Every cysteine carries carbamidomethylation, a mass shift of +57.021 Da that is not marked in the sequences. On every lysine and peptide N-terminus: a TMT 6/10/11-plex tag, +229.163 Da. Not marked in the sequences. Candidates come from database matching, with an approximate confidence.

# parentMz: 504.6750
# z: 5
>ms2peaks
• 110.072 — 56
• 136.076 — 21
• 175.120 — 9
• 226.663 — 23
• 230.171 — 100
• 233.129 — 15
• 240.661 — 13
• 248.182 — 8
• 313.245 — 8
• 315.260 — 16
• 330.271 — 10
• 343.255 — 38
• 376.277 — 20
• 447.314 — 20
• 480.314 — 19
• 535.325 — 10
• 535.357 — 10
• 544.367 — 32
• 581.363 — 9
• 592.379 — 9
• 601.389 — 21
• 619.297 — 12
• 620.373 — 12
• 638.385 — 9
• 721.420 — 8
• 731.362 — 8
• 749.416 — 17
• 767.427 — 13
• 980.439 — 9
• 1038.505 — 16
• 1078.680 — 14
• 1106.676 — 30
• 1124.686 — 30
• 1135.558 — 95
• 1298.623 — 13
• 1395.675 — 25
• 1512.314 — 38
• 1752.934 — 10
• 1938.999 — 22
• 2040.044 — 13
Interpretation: IHTGEKPYPCKECGR
Reliability: 0.99
Backbone bonds with an ion: 10 of 14
Protein match: DNA-binding protein REPIN1 (REPIN1, Q9BWE0)
Protein positions: 285-299
Organism: Homo sapiens
Order not shown by the fragments: C10-G14
Annotated peaks: 110.072 imm. H; 136.076 imm. Y; 175.120 y1+; 230.171 tag ion; 240.661 b2++; 315.260 a1+; 343.255 b1+; 480.314 b2+; 581.363 b3+; 620.373 b4-H2O+; 638.385 b4+; 749.416 b5-H2O+; 767.427 b5+; 1038.505 y6+; 1106.676 b6-H2O+; 1124.686 b6+; 1135.558 y7+; 1298.623 y8+; 1395.675 y9+; 1752.934 y10+; 1938.999 y12+; 2040.044 y13+

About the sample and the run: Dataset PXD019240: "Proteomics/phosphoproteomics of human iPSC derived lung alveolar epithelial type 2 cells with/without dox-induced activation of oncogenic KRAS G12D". The sample derives from Homo sapiens. Sample conditions: strain: iPSC line with NKX2-1 GFP and SFTPC tdTomato reporters; material: iPSC-derived alveolar epithelial type 2 cells; genotype: doxycycline-inducible KRAS G12D in AAVS1; extract: whole proteome; tmt mix: doxycycline vs vehicle. Proteolysis was carried out with trypsin. Measurements were performed with Q Exactive HF-X as the instrument. The peak lists were processed by MaxQuant, which moves fragments of known charge to their 1+ m/z.